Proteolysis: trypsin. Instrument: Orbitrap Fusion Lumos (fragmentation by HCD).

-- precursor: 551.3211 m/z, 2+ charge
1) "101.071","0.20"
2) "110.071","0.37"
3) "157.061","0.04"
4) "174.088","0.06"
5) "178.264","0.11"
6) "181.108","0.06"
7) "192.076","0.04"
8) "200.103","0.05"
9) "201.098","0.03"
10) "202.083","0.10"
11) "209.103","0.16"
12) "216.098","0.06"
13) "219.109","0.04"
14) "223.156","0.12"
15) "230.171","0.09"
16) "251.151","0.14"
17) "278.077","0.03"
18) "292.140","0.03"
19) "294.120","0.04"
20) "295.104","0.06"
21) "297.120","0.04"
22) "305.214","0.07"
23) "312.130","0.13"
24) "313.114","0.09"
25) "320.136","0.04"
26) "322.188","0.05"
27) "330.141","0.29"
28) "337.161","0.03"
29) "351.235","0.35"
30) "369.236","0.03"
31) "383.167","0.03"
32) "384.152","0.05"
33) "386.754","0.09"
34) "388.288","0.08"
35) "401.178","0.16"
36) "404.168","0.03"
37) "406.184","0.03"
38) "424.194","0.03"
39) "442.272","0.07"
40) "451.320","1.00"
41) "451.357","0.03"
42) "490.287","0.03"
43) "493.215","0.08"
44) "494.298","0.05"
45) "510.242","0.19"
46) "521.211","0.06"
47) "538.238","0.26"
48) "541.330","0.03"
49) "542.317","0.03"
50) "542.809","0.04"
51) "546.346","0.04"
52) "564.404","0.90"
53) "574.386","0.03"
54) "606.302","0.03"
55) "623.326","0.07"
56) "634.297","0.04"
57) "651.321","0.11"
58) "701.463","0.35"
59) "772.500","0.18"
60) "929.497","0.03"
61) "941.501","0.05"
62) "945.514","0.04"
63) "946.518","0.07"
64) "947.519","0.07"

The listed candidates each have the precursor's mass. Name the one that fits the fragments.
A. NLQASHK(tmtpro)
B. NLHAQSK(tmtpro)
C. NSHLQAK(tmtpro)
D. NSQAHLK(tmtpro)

The peptide is NSQAHLK(tmtpro) (D). Matched b and y ions per candidate: 3 for A, 3 for B, 4 for C and 11 for D.

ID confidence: confident
Ions assigned: y1 at 451.320; y2 at 564.404; y3 at 701.463; y4 at 772.500; y4^2+ at 386.754; y6^2+ at 494.298; b2 at 202.083; b3 at 330.141; b4 at 401.178; b5 at 538.238; b6 at 651.321; y5-NH3^2+ at 442.272; b3-H2O at 312.130; b3-NH3 at 313.114; b4-H2O at 383.167; b4-NH3 at 384.152; b5-NH3 at 521.211; b6-NH3 at 634.297; a2 at 174.088; a5 at 510.242; a6 at 623.326; p-H2O^2+ at 542.317; p-NH3^2+ at 542.809; internal-AH-CO at 181.108; internal-QA at 200.103; internal-AH at 209.103; internal-SQ at 216.098; internal-HL-CO at 223.156; internal-HL at 251.151; internal-AHL at 322.188; internal-QAH at 337.161; internal-SQAH at 424.194; Q immonium at 101.071; H immonium at 110.071; intact tag at 305.214